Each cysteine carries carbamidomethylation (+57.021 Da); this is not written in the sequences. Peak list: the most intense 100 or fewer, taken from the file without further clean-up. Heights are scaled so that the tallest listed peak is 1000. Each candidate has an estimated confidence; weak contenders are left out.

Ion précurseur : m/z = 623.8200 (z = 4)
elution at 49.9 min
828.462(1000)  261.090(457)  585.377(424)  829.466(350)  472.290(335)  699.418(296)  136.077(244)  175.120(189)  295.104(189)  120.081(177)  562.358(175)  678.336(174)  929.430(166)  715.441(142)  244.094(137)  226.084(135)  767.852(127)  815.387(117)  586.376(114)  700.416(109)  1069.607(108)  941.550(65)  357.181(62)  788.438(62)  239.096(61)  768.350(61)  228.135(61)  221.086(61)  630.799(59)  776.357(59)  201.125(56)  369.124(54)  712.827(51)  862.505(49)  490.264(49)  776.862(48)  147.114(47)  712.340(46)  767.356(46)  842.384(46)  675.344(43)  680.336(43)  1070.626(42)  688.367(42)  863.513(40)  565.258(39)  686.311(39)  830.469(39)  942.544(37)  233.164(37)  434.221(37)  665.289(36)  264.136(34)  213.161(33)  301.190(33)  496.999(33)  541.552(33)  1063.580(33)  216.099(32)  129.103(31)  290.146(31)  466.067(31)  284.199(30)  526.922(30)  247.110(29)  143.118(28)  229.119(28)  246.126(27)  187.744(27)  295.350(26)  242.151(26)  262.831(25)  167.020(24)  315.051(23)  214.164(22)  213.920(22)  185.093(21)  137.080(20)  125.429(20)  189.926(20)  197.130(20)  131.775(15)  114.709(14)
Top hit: RTTIINEIQYTMVNHGMSIDR
ID confidence: almost certain
PTMs: none; Elemental formula: C105H174N32O34S2; Calculated monoisotopic mass: 2491.2312 Da; Precursor error: +7.9 ppm; Matched intensity: 64%; Protein match: DNA-directed RNA polymerase III subunit RPC1 (POLR3A, O14802); Organism: Homo sapiens
Matched peaks: {"136.077": "imm(Y)", "137.080": "imm(Y) M+1", "175.120": "y1", "201.125": "internal SI", "216.099": "internal NE-CO", "226.084": "internal NE-H2O", "228.135": "b4-NH3++", "229.119": "internal ID", "242.151": "internal IQ", "244.094": "internal NE", "290.146": "y2", "357.181": "internal INE", "472.290": "b4", "490.264": "y4", "585.377": "b5", "586.376": "b5 M+1", "630.799": "y11++", "678.336": "y6", "699.418": "b6", "700.416": "b6 M+1", "767.356": "y13-H2O++", "767.852": "y13-NH3++", "768.350": "y13-NH3++ M+1", "776.357": "y13++", "776.862": "y13++ M+1", "815.387": "y7", "828.462": "b7", "829.466": "b7 M+1", "830.469": "b7 M+2", "929.430": "y8", "941.550": "b8", "1069.607": "b9"}

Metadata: Sample from Homo sapiens. The spectra were recorded with HCD fragmentation.